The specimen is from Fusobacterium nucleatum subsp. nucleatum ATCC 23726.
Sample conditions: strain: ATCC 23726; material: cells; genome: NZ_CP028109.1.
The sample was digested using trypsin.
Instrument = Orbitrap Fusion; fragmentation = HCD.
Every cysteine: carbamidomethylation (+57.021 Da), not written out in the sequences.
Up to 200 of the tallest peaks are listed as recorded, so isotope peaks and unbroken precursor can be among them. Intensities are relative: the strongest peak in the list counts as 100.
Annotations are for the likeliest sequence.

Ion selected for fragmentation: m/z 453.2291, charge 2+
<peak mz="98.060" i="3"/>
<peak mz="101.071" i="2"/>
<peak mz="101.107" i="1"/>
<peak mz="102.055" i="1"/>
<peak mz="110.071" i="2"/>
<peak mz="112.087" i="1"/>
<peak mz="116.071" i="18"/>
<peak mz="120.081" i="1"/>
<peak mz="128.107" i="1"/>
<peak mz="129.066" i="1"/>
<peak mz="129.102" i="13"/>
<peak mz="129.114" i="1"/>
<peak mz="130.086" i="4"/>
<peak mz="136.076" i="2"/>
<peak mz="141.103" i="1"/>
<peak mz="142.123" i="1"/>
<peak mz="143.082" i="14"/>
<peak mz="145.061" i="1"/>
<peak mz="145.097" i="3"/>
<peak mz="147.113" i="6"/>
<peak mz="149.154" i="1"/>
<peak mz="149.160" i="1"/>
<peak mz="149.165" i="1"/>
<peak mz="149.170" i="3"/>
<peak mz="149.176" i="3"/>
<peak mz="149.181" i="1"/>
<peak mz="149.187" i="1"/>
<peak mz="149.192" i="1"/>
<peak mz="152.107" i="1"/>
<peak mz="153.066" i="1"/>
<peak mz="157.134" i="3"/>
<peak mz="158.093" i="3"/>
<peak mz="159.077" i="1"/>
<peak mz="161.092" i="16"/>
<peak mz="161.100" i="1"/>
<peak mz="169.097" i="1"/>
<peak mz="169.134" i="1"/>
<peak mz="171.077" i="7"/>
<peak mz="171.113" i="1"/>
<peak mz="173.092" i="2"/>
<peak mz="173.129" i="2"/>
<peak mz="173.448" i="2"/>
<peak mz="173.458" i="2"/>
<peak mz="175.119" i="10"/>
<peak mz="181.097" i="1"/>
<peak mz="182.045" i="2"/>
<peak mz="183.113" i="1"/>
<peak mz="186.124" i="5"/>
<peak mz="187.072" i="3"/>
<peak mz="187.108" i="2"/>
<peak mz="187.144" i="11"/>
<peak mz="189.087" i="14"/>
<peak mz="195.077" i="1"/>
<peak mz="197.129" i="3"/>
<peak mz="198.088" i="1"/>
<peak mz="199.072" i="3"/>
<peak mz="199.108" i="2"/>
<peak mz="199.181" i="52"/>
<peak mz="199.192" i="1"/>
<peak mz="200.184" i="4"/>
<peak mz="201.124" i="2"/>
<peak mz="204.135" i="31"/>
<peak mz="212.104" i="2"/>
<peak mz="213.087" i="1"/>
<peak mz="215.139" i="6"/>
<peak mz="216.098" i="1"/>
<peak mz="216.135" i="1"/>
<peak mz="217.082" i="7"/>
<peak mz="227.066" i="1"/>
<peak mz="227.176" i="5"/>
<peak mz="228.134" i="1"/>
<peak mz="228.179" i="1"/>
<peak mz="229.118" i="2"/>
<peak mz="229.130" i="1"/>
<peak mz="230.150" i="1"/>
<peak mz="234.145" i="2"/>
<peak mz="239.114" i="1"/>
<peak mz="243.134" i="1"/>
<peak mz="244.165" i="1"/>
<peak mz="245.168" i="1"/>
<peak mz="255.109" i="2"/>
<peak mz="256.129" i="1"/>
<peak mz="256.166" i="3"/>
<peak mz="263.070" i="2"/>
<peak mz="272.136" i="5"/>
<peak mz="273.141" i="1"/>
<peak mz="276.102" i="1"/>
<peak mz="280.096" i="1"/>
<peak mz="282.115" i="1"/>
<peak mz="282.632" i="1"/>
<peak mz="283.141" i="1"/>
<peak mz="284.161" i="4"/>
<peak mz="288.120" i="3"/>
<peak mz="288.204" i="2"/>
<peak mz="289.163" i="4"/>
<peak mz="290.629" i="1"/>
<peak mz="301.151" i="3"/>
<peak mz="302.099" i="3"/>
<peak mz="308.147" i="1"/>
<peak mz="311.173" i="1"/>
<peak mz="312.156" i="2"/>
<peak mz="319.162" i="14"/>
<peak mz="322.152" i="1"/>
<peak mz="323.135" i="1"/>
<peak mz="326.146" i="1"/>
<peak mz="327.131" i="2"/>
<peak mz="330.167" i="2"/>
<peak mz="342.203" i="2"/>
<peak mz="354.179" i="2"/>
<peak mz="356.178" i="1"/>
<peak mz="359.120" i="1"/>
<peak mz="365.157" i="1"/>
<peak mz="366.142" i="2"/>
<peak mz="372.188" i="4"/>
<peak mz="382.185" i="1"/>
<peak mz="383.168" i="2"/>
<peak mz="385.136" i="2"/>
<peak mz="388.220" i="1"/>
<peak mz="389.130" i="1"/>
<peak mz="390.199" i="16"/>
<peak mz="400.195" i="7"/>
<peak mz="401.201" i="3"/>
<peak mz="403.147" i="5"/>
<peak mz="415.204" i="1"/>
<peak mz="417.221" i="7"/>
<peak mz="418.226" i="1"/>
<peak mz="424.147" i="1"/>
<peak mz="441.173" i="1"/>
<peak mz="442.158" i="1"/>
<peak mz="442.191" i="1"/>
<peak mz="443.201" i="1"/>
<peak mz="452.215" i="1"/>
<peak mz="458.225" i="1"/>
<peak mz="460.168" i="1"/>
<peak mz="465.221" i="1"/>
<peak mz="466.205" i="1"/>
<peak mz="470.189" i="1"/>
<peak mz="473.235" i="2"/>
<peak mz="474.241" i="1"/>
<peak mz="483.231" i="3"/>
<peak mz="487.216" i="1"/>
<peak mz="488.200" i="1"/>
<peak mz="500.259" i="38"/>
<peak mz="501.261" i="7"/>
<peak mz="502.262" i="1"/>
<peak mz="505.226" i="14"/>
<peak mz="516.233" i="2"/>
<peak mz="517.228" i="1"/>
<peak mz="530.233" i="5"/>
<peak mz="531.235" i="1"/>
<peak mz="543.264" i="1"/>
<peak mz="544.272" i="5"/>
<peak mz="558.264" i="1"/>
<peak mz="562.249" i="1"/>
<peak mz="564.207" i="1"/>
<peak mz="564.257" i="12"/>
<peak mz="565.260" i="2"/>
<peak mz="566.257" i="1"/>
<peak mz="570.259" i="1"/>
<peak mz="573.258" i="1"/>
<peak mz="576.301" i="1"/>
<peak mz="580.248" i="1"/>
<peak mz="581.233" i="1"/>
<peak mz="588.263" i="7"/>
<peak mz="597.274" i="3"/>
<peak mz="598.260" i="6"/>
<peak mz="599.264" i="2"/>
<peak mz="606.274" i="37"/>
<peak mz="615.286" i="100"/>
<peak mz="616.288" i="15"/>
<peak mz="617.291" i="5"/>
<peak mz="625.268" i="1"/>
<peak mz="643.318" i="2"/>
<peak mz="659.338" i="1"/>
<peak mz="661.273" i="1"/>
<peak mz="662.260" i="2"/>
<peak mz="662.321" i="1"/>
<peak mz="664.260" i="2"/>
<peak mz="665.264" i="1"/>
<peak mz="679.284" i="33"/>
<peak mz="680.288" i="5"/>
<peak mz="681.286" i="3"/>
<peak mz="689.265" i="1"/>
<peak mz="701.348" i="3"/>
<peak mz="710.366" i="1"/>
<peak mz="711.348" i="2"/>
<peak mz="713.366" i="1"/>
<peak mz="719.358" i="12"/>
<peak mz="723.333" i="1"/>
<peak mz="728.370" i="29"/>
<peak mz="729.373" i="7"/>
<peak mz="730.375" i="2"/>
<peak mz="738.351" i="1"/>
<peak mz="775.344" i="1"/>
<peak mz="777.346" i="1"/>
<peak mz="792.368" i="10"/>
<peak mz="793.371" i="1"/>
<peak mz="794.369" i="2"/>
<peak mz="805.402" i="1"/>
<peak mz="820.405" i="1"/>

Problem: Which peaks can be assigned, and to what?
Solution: 175.12 y1 | 289.16 y2 | 417.22 y3 | 564.26 y4 | 282.63 y4(2+) | 679.28 y5 | 792.37 y6 | 227.18 b2 | 342.20 b3 | 158.09 y1-17 | 272.14 y2-17 | 400.20 y3-17 | 500.26 y4-64 | 615.29 y5-64 | 661.27 y5-18 | 662.26 y5-17 | 728.37 y6-64 | 775.34 y6-17 | 199.18 a2 | 101.07 Imm-Q | 112.09 Imm-R-17 | 129.11 Imm-R | 200.18 a2 13C | 228.18 b2 13C | 273.14 y2-17 13C | 401.20 y3-17 13C | 418.23 y3 13C | 501.26 y4-64 13C | 502.26 y4-64 13C2 | 565.26 y4 13C | 616.29 y5-64 13C | 617.29 y5-64 13C2 | 680.29 y5 13C | 681.29 y5 13C2 | 729.37 y6-64 13C | 730.38 y6-64 13C2 | 793.37 y6 13C

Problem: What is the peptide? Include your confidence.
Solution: IIDM[+15.9949]QNR [99%]
Likely co-fragmented peptide: STITDADGK, 2+, precursor 454.22. Ions: 147.11 y1 | 189.09 b2 | 204.14 y2 | 319.16 y3 | 390.20 y4 | 505.23 y5 | 606.27 y6 | 719.36 y7 | 820.41 y8